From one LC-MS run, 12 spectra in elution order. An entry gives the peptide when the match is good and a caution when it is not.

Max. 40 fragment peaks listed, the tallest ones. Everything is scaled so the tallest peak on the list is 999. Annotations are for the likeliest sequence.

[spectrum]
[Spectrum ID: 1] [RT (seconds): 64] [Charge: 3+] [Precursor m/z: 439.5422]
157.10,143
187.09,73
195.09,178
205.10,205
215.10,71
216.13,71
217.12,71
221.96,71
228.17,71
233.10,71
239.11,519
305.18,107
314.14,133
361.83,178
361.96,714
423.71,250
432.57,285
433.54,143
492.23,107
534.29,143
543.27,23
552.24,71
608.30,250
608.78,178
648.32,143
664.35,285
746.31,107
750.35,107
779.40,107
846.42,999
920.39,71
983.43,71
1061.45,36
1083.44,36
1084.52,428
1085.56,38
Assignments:
  305.18 y3 +ASK
  648.32 y6 +DLD
  846.42 y8 +PT
  423.71 y8 2+
  1084.52 y10 +TH
  608.30 y11 2+ +M
  233.10 b2 +TM
  216.13 y2-H2O
  217.12 y2-NH3
  205.10 a2
  433.54 prec-H2O 3+
  239.11 int. TH
Ranked matches:
- TMTHPTDLDASK (prob. 90%)
Modifications: none
Backbone bonds with an ion: 5 of 11
Protein: Creatine kinase S-type, mitochondrial (ckmt2a, A0A8C4E240)

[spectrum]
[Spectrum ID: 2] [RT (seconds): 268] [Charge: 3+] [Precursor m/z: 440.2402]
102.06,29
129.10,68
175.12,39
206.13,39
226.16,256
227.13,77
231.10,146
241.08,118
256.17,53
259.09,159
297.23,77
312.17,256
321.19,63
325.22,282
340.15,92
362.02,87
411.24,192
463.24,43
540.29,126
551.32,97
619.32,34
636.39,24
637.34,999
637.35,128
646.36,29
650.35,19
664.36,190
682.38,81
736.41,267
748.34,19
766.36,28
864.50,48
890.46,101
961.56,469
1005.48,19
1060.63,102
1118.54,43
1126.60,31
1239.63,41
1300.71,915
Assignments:
  175.12 y1 +R
  411.24 y3 +VH
  206.13 y3 2+
  540.29 y4 +E
  637.34 y5 +P
  736.41 y6 +V
  864.50 y7 +K
  961.56 y8 +P
  321.19 y8 3+
  1060.63 y9 +V
  259.09 b2 +EE
  682.38 b6
  241.08 b2-H2O
  340.15 b3-H2O
  664.36 b6-H2O
  890.46 b8-H2O
  1126.60 b10-H2O
  231.10 a2
  226.16 int. PK
  325.22 int. VPK
  551.32 int. PKVPE
Ranked matches:
- EEVPKVPEVHR (prob. 99%)
Modifications: none
Backbone bonds with an ion: 8 of 10
Protein: Titin (A0A8P4FY84)

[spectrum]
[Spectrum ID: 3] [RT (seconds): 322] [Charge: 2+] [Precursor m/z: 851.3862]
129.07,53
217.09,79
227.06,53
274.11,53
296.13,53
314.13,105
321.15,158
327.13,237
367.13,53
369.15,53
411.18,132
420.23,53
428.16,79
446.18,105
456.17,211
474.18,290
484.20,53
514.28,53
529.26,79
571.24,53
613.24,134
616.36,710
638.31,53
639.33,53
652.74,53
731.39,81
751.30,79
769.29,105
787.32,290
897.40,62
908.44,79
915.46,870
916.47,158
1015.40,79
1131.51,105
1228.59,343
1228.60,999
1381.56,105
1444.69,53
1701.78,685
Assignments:
  420.23 y3 +VC(pam)K
  616.36 y5 +PV
  915.46 y8 +PSD
  1131.51 y10 +SE
  1228.59 y11 +P
  1444.69 y13 +SE
  474.18 b5
  571.24 b6 +P
  787.32 b8 +SE
  327.13 b4-H2O
  456.17 b5-H2O
  769.29 b8-H2O
  314.13 int. SEP
Ranked matches:
- AGESEPSEPSDPVVC(pam)K (prob. 90%)
Modifications: propionamide on C15
Backbone bonds with an ion: 6 of 15
Protein: Titin (A0A8P4FY84)

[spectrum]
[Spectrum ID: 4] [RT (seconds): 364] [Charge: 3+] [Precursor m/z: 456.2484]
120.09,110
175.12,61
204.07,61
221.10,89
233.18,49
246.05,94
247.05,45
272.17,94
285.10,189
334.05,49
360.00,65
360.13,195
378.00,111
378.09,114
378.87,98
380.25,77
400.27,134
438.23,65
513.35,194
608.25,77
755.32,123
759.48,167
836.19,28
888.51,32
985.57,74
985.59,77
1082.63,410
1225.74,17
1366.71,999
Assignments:
  175.12 y1 +R
  272.17 y2 +P
  400.27 y3 +K
  513.35 y4 +I
  759.48 y6 +FV
  380.25 y6 2+
  985.59 y8 +PE
  1082.63 y9 +P
  285.10 b2 +M(ox)H
  608.25 b5 +PPE
  755.32 b6 +F
  221.10 b2-CH4SO
Ranked matches:
- M(ox)HPPEFVIKPR (prob. 99%)
Modifications: oxidation on M1
Backbone bonds with an ion: 8 of 10

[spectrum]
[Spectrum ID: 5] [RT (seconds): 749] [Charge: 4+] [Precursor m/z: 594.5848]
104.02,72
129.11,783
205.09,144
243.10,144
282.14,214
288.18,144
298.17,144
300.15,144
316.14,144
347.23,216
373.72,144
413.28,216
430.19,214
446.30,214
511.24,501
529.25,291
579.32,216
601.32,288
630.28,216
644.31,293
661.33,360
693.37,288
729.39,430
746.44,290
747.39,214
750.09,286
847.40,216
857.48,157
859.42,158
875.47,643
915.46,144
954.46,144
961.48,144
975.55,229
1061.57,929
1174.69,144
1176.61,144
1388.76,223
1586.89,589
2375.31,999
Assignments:
  347.23 y3 +TVK
  446.30 y4 +V
  746.44 y7 +GDK
  373.72 y7 2+
  875.47 y8 +E
  1061.57 y10 +SV
  1174.69 y11 +I
  1586.89 y15
  661.33 b6
  601.32 b11 2+
  857.48 y8-H2O
  579.32 y11-NH3 2+
  644.31 b6-NH3
  2375.31 prec
  430.19 int. EGDK
Ranked matches:
- KIGNM(ox)TKPTTIISVEGDKVTVK (prob. 90%)
Modifications: oxidation on M5
Backbone bonds with an ion: 8 of 21
Protein: Cellular retinoic acid-binding protein 1 (A0A8C4EBW9)

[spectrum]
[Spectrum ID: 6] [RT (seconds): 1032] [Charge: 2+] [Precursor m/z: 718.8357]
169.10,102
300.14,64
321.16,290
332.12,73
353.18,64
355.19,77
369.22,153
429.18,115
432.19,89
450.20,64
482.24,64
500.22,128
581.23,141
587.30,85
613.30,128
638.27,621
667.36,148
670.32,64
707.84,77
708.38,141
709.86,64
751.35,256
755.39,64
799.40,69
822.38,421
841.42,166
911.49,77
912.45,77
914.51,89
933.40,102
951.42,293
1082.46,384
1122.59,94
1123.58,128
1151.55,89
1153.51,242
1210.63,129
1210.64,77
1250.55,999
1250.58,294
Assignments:
  321.16 y2 +C(pam)K
  450.20 y3 +E
  581.23 y4 +M
  638.27 y5 +G
  751.35 y6 +L
  822.38 y7 +A
  951.42 y8 +E
  1082.46 y9 +M
  1153.51 y10 +A
  1250.55 y11 +P
  355.19 b4
  799.40 b8
  432.19 y3-H2O
  933.40 y8-H2O
  169.10 b2-H2O
  429.18 int. PAME
  500.22 int. PAMEA
  613.30 int. PAMEAL
Ranked matches:
- VSPAMEALGMEC(pam)K (prob. 99%)
Modifications: propionamide on C12
Backbone bonds with an ion: 10 of 12
Protein: 14 kDa phosphohistidine phosphatase (si:dkey-51e6.1, A0A8P4KIE5)

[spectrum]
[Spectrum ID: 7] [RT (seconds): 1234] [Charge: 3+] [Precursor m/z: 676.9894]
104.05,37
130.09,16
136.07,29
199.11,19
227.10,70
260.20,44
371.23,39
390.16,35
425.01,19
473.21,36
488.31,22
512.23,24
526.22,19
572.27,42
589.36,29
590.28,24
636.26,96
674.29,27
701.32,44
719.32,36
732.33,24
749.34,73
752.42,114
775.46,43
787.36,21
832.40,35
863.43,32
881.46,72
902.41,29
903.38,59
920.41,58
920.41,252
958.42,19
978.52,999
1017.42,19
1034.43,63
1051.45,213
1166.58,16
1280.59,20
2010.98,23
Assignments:
  260.20 y2 +IK
  488.31 y4 +VE
  589.36 y5 +T
  752.42 y6 +Y
  881.46 y7 +E
  978.52 y8 +P
  1166.58 y10 +GM
  636.26 b5
  749.34 b6 +I
  920.41 b8 +NG
  1051.45 b9 +M
  227.10 b2-NH3
  902.41 b8-H2O
  903.38 b8-NH3
  1034.43 b9-NH3
  590.28 int. PEYTV
  719.32 int. PEYTVE
  104.05 immonium M
  136.07 immonium Y
Ranked matches:
- KDDNYINGMPEYTVEIK (prob. 99%)
Modifications: none
Backbone bonds with an ion: 10 of 16
Protein: Glycogen debranching enzyme (agla, A0A8C4DB78)

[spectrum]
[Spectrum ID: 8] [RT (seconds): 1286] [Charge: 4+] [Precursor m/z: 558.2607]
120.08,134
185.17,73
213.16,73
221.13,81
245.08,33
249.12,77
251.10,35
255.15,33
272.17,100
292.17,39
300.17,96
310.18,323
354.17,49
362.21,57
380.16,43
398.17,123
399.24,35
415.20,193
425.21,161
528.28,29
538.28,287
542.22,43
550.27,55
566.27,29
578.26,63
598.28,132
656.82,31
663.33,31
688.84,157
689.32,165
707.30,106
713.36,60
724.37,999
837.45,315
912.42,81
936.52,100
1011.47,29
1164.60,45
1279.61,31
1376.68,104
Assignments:
  1164.60 y10
  1279.61 y11 +D
  1376.68 y12 +P
  688.84 y12 2+
  707.30 b6
  120.08 immonium F
Ranked matches:
- FSVDEEFPDLSLHNNHMAK (prob. 60%)

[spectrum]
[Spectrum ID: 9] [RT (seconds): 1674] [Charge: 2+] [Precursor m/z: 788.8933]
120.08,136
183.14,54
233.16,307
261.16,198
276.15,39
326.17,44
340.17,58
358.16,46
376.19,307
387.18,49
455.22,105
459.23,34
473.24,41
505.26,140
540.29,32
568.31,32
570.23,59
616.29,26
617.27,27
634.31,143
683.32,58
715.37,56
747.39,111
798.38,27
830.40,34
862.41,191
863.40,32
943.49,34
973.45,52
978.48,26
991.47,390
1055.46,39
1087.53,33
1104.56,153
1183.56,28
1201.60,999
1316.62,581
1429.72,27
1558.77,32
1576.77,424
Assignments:
  505.26 y4
  634.31 y5 +E
  747.39 y6 +I
  862.41 y7 +D
  991.47 y8 +E
  1104.56 y9 +I
  1201.60 y10 +P
  1316.62 y11 +D
  1429.72 y12 +L
  261.16 b2 +FL
  376.19 b3 +D
  473.24 b4 +P
  715.37 b6 +IE
  830.40 b7 +D
  943.49 b8 +I
  387.18 y3-NH3
  616.29 y5-H2O
  617.27 y5-NH3
  973.45 y8-H2O
  1087.53 y9-NH3
  1183.56 y10-H2O
  568.31 b5-H2O
  233.16 a2
  358.16 int. IED
  455.22 int. DPIE
  120.08 immonium F
Ranked matches:
- FLDPIEDIETQEK (prob. 99%)
Modifications: none
Backbone bonds with an ion: 9 of 12
Protein: Titin (A0A8P4FY84)

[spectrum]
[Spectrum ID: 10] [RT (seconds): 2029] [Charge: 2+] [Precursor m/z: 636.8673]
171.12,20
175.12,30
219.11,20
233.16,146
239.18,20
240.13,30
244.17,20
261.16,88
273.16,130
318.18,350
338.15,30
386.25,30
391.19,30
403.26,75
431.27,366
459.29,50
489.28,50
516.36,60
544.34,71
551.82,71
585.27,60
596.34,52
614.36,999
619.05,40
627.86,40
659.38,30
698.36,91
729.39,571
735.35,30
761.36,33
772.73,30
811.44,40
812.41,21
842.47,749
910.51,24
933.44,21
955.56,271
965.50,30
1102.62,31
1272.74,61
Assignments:
  175.12 y1 +R
  614.36 y6
  729.39 y7 +D
  842.47 y8 +I
  955.56 y9 +I
  1102.62 y10 +F
  551.82 y10 2+
  318.18 b3 +GLF
  431.27 b4 +I
  544.34 b5 +I
  659.38 b6 +D
  516.36 a5
  627.86 prec-H2O 2+
  1272.74 prec
Ranked matches:
- GLFIIDPSGVVR (prob. 99%)
Modifications: none
Backbone bonds with an ion: 6 of 11

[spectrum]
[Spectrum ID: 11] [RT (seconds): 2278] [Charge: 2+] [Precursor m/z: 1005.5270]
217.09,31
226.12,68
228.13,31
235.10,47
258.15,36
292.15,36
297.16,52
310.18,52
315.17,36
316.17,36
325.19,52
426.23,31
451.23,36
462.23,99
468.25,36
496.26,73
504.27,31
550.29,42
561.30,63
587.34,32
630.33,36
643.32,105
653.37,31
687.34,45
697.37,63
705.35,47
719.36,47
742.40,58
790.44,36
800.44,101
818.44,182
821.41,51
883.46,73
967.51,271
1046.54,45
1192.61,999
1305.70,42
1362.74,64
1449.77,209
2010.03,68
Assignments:
  310.18 y2 +YK
  496.26 y3 +W
  643.32 y4 +F
  742.40 y5 +V
  967.51 y7 +PQ
  1192.61 y9 +PQ
  1305.70 y10 +I
  1362.74 y11 +G
  1449.77 y12 +S
  235.10 b2 +FS
  462.23 b4 +VQ
  561.30 b5 +V
  705.35 b7 +SG
  818.44 b8 +I
  217.09 b2-H2O
  316.17 b3-H2O
  630.33 b6-H2O
  687.34 b7-H2O
  800.44 b8-H2O
  226.12 int. PQ
  228.13 int. VQ
  315.17 int. SVQ
  325.19 int. PQV
  451.23 int. PQPQ
  697.37 int. PQPQVF
Ranked matches:
- FSVQVSGIPQPQVFWYK (prob. 99%)
Modifications: none
Backbone bonds with an ion: 11 of 16
Protein: Titin (A0A8P4FY84)

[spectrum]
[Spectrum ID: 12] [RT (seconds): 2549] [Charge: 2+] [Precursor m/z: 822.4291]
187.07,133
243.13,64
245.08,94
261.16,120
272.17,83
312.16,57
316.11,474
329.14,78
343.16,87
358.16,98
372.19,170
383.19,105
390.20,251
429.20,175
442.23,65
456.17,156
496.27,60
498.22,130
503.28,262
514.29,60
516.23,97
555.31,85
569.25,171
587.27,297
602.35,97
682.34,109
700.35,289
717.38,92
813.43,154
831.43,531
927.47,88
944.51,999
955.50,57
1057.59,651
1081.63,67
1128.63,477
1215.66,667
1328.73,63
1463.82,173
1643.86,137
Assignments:
  261.16 y2 +NK
  390.20 y3 +E
  503.28 y4 +I
  602.35 y5 +V
  717.38 y6 +D
  831.43 y7 +N
  944.51 y8 +I
  1057.59 y9 +I
  1128.63 y10 +A
  1215.66 y11 +S
  1328.73 y12 +L
  187.07 b2 +AD
  316.11 b3 +E
  429.20 b4 +L
  516.23 b5 +S
  587.27 b6 +A
  700.35 b7 +I
  813.43 b8 +I
  927.47 b9 +N
  372.19 y3-H2O
  498.22 b5-H2O
  569.25 b6-H2O
  682.34 b7-H2O
  243.13 int. EL
  245.08 int. DE
  343.16 int. IND
  442.23 int. INDV
Ranked matches:
- ADELSAIINDVIENK (prob. 99%)
Modifications: none
Backbone bonds with an ion: 12 of 14
Protein: Titin (A0A8C4IIQ9)

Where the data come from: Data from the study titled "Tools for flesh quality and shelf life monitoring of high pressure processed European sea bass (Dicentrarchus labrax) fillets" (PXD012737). Taxonomy: Dicentrarchus labrax. Conditions of this sample: run type: pooled QC. Proteins were cut into peptides with trypsin. Instrument used: TripleTOF 5600.